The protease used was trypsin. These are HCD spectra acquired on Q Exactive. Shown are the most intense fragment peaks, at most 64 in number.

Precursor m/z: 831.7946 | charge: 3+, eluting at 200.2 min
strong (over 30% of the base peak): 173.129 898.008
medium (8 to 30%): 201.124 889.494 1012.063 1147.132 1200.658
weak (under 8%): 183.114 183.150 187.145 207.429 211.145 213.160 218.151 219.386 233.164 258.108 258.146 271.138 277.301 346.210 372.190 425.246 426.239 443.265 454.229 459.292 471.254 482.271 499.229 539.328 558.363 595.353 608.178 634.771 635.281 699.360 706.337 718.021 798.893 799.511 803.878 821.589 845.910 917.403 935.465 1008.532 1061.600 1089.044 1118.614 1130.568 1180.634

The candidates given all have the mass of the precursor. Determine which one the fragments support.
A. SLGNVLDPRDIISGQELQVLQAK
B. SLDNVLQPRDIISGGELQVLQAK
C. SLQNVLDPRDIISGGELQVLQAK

Answer: A
Ion types: b and y; matched: 17 for A, 7 for B and 7 for C.

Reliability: 99%
Peak identities:
218.15: y2
346.21: y3
459.29: y4
558.36: y5
799.51: y7
1200.66: y11
898.01: y16++
1012.06: y18++
1061.60: y19++
1118.61: y20++
1147.13: y21++
201.12: b2
258.15: b3
372.19: b4
471.25: b5
699.36: b7
1180.63: b11
889.49: y16-NH3++
183.11: b2-H2O
454.23: b5-NH3
173.13: a2
443.27: a5
213.16: int(VL)
258.11: int(QE)
271.14: int(GNV)
482.27: int(LDPR)
595.35: int(PRDII)